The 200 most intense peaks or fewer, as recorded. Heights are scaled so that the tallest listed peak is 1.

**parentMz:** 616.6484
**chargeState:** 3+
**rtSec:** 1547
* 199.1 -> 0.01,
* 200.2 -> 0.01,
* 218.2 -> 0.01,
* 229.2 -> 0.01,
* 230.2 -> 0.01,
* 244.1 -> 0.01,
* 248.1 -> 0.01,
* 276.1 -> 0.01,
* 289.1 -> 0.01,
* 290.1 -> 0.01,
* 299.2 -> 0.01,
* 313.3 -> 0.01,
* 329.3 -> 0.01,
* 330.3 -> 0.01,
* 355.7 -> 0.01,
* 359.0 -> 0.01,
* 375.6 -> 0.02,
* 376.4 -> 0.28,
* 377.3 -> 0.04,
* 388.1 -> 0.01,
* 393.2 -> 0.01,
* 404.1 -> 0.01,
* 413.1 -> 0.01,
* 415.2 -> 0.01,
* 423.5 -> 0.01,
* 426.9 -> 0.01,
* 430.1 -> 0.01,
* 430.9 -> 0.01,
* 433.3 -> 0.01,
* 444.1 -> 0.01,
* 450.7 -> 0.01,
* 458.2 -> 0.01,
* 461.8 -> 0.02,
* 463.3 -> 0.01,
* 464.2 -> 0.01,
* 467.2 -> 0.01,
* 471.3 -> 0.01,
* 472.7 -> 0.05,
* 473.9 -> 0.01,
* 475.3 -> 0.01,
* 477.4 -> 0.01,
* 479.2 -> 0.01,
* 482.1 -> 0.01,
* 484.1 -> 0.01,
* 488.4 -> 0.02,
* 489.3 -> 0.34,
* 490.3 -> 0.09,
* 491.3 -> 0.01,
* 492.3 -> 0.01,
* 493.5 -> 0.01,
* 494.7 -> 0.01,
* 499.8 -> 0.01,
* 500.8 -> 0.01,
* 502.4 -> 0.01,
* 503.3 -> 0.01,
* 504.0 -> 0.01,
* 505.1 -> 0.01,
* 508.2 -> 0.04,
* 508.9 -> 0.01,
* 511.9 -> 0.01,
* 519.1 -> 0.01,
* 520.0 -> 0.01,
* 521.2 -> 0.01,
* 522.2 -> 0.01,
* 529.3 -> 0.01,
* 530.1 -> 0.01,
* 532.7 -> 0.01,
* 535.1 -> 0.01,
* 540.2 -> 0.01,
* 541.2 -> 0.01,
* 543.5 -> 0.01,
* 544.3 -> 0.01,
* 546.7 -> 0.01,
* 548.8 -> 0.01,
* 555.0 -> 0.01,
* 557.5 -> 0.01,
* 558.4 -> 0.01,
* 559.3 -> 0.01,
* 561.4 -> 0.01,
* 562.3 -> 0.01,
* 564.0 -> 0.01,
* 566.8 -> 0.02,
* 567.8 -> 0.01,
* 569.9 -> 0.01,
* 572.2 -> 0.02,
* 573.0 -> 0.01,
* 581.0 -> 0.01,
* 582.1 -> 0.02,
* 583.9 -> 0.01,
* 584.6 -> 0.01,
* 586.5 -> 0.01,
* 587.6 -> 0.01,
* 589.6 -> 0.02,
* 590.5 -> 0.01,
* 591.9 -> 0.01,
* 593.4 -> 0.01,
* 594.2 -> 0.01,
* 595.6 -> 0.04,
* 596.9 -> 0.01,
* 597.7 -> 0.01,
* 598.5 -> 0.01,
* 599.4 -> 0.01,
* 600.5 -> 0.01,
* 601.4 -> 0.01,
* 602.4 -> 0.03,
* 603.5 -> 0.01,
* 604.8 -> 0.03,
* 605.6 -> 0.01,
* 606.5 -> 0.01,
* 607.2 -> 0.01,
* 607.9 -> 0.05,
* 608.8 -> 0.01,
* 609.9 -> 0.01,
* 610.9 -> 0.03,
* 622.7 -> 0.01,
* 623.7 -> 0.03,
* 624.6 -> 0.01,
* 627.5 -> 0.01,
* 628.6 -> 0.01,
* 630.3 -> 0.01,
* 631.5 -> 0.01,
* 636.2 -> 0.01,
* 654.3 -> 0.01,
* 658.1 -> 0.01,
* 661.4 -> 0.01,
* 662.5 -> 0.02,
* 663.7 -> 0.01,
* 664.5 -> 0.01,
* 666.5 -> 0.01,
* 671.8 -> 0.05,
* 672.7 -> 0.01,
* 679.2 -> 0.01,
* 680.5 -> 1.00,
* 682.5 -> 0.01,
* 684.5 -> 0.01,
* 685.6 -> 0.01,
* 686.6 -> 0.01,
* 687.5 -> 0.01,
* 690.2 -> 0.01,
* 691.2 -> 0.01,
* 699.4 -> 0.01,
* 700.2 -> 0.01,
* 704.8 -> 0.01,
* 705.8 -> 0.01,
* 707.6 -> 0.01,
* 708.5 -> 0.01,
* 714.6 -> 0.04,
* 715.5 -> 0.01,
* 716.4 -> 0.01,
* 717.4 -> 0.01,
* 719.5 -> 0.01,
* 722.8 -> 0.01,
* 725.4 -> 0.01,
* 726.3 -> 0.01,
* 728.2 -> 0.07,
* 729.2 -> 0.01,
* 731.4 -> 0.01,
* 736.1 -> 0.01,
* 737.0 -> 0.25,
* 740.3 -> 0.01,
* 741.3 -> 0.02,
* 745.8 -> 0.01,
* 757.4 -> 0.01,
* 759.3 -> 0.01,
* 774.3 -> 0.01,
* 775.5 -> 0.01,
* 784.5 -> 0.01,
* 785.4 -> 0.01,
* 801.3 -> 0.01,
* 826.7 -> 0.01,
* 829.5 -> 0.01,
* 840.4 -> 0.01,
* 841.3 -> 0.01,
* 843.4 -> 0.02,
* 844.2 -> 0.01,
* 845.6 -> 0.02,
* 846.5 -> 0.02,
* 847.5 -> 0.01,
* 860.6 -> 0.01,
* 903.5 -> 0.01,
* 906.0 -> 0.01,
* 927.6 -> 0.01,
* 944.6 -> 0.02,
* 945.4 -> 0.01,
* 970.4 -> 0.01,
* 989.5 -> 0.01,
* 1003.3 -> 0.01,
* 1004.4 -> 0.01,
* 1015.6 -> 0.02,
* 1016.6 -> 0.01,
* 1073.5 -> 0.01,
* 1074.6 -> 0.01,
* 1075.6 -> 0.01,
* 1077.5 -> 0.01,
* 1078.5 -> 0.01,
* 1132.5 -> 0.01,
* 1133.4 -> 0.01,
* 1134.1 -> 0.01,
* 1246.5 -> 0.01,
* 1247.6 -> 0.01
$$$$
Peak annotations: 680.5: b(9)++ | 489.3: y(2) | 376.4: y(1) | 737.0: b(10)++ | 490.3: y(2) iso1 | 377.3: y(1) iso1 | 623.7: b(8)++ | 602.4: y(3) | 845.6: y(5) | 603.5: y(3) iso1
Peptide: [TMT6plex]-YM[Oxidation]STDC[Carbamidomethyl]ENLLK[TMT6plex]
Probability: 0.99
PTMs: a TMT 6/10/11-plex tag on the N-terminus, oxidation on M2, carbamidomethylation on C6 and a TMT 6/10/11-plex tag on K11 | Molecular formula: C73[13C]8H132N16[15N]2O26S2 | Calculated mass: 1846.9211 Da | Precursor mass error: +1.2 ppm | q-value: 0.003 | Precursor neutral mass: 1846.923 Da | Peptide ends: one end was not made by the enzyme | Order taken from the database: Y1-C6, E7-N8

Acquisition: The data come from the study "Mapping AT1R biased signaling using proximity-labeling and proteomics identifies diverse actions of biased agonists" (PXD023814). This one is from Homo sapiens. Recorded for this sample: material: cells (streptavidin-enriched proximity-labeled proteins); genotype: doxycycline-inducible AT1R-APEX overexpression; extract: biotin-streptavidin enrichment; method: TMT multiplexed labeling, Orbitrap. The peptides come from proteins digested with trypsin. Ions fragmented via CID. The fragment scans are low resolution (about ±0.5 m/z).